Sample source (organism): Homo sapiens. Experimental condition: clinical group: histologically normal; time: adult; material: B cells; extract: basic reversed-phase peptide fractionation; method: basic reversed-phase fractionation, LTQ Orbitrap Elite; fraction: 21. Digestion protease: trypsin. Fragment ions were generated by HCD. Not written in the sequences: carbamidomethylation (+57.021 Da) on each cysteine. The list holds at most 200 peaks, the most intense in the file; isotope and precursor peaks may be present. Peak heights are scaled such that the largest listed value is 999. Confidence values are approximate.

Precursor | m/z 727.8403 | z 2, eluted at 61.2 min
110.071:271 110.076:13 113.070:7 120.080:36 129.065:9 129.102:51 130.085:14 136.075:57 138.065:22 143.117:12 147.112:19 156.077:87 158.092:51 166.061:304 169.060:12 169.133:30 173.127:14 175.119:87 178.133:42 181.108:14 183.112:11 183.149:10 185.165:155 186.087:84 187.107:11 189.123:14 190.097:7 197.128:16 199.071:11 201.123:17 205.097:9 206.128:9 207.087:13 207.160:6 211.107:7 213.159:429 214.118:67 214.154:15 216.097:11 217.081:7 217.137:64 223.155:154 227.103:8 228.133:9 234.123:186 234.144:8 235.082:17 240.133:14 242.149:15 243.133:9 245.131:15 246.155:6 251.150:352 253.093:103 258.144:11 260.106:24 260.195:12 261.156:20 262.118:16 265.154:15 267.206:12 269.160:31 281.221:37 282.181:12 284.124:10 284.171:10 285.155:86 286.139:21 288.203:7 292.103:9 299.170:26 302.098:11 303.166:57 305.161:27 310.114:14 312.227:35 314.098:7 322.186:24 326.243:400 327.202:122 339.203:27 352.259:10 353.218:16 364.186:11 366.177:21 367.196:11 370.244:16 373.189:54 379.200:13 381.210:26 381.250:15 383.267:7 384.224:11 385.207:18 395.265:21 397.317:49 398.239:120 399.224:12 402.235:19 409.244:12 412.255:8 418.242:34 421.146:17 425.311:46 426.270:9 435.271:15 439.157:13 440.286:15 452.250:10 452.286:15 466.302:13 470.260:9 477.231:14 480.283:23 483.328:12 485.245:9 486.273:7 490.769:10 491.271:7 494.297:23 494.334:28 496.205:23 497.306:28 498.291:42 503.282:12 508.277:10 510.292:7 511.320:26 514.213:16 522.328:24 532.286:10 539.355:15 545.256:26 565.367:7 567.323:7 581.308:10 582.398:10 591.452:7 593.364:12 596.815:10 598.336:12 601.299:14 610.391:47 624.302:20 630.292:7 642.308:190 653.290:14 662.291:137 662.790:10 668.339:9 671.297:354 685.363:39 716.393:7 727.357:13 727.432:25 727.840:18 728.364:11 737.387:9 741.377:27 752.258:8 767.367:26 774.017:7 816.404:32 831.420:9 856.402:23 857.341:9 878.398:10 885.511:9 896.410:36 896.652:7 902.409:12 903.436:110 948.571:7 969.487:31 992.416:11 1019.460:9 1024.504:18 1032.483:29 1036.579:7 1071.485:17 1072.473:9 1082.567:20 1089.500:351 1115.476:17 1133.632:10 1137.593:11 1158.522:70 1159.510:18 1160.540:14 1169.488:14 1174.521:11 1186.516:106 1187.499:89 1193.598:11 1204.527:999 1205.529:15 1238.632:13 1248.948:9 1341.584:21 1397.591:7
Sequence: IHN(+0.98)GESMSYLFR
P(correct): 99%
Mass error: +0.0 ppm
Explained intensity: 44%
Source protein: Phosphoribosyl pyrophosphate synthase-associated protein 2 (PRPSAP2, O60256)
Protein positions: 352-363
Species: Homo sapiens
Observed mass: 1453.666 Da
Order not fixed by the main ion series: none
Peak assignments: 110.071 imm H, 120.080 imm F, 136.075 imm Y, 158.092 y1-NH3, 175.119 y1, 199.071 int(ES-H2O), 217.081 int(ES), 223.155 a2, 251.150 b2, 253.093 int(HN(+0.98)), 302.098 int(N(+0.98)GE), 305.161 y2-NH3, 310.114 int(HN(+0.98)G), 322.186 y2, 364.186 int(SYL), 366.177 b3, 418.242 y3-NH3, 435.271 y3, 439.157 int(HN(+0.98)GE), 545.256 y9++, 581.308 y4-NH3, 598.336 y4, 662.291 y11-H2O++, 662.790 y11-H2O++ isotope, 668.339 y5-NH3, 671.297 y11++, 685.363 y5, 727.840 prec++, 816.404 y6, 857.341 b8, 903.436 y7, 1032.483 y8, 1071.485 y9-H2O, 1072.473 y9-NH3, 1089.500 y9, 1115.476 b10-H2O, 1186.516 y10-H2O, 1187.499 y10-NH3, 1204.527 y10, 1205.529 y10 isotope, 1341.584 y11